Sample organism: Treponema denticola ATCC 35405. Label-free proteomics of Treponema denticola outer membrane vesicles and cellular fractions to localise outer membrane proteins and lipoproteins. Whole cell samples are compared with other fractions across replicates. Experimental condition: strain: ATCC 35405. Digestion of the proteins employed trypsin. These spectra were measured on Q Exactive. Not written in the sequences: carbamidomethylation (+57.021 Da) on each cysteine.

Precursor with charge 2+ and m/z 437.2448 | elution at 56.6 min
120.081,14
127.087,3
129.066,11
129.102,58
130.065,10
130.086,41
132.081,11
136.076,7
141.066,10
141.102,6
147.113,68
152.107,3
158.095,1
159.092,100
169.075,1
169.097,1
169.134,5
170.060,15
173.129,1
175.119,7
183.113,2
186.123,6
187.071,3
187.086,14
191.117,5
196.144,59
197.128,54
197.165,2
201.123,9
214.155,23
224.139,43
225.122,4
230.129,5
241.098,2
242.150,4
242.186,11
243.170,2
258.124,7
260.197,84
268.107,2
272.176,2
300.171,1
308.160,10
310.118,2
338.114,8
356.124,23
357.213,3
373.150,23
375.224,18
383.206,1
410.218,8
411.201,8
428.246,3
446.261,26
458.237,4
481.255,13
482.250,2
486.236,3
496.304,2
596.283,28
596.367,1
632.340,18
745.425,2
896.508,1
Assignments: imm(W) 159.09; y2 260.20; y1 147.11; y1-H2O 129.10; b2-H2O 224.14; y1-NH3 130.09; b5-H2O 596.28; y4 446.26; internal-WAD 373.15; a2 214.16; y5 632.34; y3 375.22; b4-H2O 481.26; y2-H2O 242.19; y5-NH3^2 308.16; b3-NH3 411.20; b3-H2O 410.22; internal-WA 258.12; internal-WA-CO 230.13; b2-NH3 225.12; b2 242.15; internal-LWAD 486.24; y3-H2O 357.21; internal-AD 187.07; y2-NH3 243.17; y6 745.43; internal-LW-CO 272.18; internal-LW 300.17
Peptide matches:
1. QLWADLK, secure
Modifications: none | Formula: C41H64N10O11 | Calculated monoisotopic mass: 872.4756 Da | Explained intensity: 67% | Bonds covered: 6 of 6 | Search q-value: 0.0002 | Protein's organism: Treponema denticola